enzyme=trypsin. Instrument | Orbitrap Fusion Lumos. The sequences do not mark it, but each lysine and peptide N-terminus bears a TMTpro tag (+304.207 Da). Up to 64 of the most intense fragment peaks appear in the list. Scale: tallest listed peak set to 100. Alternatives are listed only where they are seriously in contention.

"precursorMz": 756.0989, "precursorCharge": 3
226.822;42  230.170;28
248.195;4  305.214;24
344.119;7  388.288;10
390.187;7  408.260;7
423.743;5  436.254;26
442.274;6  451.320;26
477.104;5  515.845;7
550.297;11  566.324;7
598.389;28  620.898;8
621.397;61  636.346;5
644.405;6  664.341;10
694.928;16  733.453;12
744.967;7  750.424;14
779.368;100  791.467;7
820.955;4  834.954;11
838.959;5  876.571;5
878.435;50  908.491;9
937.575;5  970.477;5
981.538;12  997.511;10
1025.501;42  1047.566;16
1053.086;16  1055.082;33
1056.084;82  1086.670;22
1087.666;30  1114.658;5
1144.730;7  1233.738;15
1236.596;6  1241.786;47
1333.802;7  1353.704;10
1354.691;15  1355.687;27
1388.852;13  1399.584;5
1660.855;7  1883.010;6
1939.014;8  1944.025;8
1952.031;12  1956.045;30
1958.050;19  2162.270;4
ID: MNNDVFPNKFK - very high
Mods: only the fixed ones | Chemical formula: C85[13C]21H167N19[15N]6O26S | Monoisotopic mass: 2265.2761 Da | Mass error: -0.6 ppm | Bond coverage: 10 of 10 | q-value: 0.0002
Fragment annotation: 305.214 is tag ion | 344.119 is int(NND) | 408.260 is a1 | 436.254 is b1 | 451.320 is y1 | 515.845 is y3++ | 550.297 is b2 | 598.389 is y2 | 621.397 is y5++ | 636.346 is a3 | 644.405 is int(PNK) | 664.341 is b3 | 694.928 is y6++ | 750.424 is parent-NH3+++ | 779.368 is b4 | 791.467 is int(FPNK) | 834.954 is b9++ | 878.435 is b5 | 908.491 is b10++ | 997.511 is a6 | 1025.501 is b6 | 1144.730 is y4 | 1236.596 is b8 | 1241.786 is y5 | 1388.852 is y6